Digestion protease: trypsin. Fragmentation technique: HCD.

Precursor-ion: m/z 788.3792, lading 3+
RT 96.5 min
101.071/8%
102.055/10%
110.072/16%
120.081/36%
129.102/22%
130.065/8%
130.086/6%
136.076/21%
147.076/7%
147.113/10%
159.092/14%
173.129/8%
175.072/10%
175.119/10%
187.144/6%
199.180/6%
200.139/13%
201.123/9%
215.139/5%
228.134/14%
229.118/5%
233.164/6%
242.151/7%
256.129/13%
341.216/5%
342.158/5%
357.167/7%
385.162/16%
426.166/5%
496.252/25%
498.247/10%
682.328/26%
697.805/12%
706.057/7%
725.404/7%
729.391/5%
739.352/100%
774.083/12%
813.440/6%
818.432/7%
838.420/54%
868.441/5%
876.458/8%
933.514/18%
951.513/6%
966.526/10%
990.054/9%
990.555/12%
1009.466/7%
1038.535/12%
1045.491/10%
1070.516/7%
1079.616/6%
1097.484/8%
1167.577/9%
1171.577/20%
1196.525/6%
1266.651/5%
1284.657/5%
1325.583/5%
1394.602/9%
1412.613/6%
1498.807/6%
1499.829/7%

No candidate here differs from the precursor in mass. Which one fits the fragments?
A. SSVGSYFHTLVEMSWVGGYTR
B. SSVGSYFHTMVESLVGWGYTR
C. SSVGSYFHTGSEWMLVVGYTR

Pick B, SSVGSYFHTMVESLVGWGYTR. Ion types: b and y; matched: 5 for A, 13 for B and 4 for C.

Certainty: secure
Matched peaks: E immonium 102.06, H immonium 110.07, F immonium 120.08, Y immonium 136.08, a2 147.08, W immonium 159.09, int SL-CO 173.13, b2 175.07, y1 175.12, int SL 201.12, int VE 229.12, b3-H2O 256.13, y4 496.25, y5 682.33, b13-H2O++ 697.81, y6 739.35, y7 838.42, y8 951.51, y9 1038.54, y18++ 1045.49, y10 1167.58, y11 1266.65, b12 1325.58, b13-H2O 1394.60, b13 1412.61